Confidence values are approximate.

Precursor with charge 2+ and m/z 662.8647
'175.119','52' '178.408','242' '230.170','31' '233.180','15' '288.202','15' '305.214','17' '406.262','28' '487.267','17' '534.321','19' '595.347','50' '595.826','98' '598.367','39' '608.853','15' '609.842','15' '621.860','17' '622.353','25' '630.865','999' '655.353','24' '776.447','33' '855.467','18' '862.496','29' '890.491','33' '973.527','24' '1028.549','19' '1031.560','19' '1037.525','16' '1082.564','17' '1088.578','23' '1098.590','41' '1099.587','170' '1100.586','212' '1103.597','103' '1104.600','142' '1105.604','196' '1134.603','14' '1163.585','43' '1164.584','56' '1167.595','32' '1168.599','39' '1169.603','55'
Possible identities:
1. [TMTpro]-TQELNM[Oxidation]LR (90%)
PTMs: a TMTpro tag on the N-terminus and oxidation on M6; Chemical formula: C49[13C]7H98N14[15N]2O18S; Calculated mass: 1323.7141 Da; Backbone bonds with an ion: 6 of 7; Organism: Homo sapiens; Measured neutral mass: 1323.715 Da
Matched peaks: 630.865: parent-CH4SO++ | 175.119: y1 | 598.367: y5-CH4SO | 776.447: b4 | 890.491: b5 | 862.496: a5 | 406.262: b1 | 973.527: b6-CH4SO | 534.321: b2 | 855.467: y7-CH4SO | 305.214: intact tag | 1037.525: b6 | 288.202: y2

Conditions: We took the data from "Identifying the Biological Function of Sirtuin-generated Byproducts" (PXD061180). The sample analysed here came from Homo sapiens. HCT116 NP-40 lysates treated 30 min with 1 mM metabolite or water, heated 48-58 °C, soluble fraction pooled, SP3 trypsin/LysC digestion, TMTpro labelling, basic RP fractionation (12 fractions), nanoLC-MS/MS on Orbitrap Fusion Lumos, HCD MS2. Conditions of this sample: strain: HCT116; material: cell lysate; extract: soluble fraction after 48-58 °C heat gradient; multiplexed treatments: water control, O-acetyl-ADP-ribose, ADP-ribose, nicotinamide, NAD, AMP (1 mM each). The sample was digested using trypsin. Fragmentation was carried out by HCD, with Orbitrap Fusion Lumos as the instrument.